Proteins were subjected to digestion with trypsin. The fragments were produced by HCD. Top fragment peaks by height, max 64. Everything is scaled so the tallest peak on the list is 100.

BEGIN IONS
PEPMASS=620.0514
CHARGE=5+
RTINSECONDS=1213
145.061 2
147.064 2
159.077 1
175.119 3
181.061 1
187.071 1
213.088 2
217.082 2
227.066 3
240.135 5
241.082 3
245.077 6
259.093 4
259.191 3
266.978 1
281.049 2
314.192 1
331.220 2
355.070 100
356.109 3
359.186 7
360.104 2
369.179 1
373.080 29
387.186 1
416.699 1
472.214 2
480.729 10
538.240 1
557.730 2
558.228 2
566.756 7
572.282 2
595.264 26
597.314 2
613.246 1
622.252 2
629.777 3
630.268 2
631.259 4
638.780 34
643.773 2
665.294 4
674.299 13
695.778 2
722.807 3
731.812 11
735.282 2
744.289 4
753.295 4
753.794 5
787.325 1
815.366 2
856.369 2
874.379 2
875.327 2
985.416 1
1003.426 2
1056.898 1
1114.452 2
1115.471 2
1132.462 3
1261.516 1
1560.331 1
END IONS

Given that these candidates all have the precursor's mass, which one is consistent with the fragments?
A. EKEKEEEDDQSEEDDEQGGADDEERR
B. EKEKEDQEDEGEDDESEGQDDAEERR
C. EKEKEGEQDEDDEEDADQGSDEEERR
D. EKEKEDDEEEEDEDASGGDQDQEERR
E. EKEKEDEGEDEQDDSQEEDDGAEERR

D fits best. Ion types: b and y; matched: 7 for A, 4 for B, 3 for C, 20 for D and 6 for E.

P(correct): 0.99
Annotated peaks: 175.119 [y1], 331.220 [y2], 359.186 [y5(2+)], 416.699 [y6(2+)], 480.729 [y7(2+)], 538.240 [y8(2+)], 566.756 [y9(2+)], 595.264 [y10(2+)], 638.780 [y11(2+)], 674.299 [y12(2+)], 731.812 [y13(2+)], 387.186 [b3], 874.379 [b7], 1003.426 [b8], 1132.462 [b9], 1261.516 [b10], 631.259 [b10(2+)], 695.778 [b11(2+)], 753.295 [b12(2+)], 875.327 [b14(2+)], 314.192 [y2-17], 572.282 [y4-17], 815.366 [y6-17], 472.214 [y7-17(2+)], 1115.471 [y9-17], 629.777 [y11-18(2+)], 630.268 [y11-17(2+)], 665.294 [y12-18(2+)], 722.807 [y13-18(2+)], 787.325 [y14-18(2+)], 240.135 [b2-18], 369.179 [b3-18], 856.369 [b7-18], 985.416 [b8-18], 1114.452 [b9-18], 557.730 [b9-18(2+)], 558.228 [b9-17(2+)], 622.252 [b10-18(2+)], 744.289 [b12-18(2+)], 145.061 [internal-SG], 159.077 [internal-AS], 187.071 [internal-DA], 217.082 [internal-ED-28], 227.066 [internal-ED-18], 241.082 [internal-EE-18], 245.077 [internal-ED], 259.093 [internal-EE], 360.104 [internal-EDD], 753.794 [b12(2+) iso1]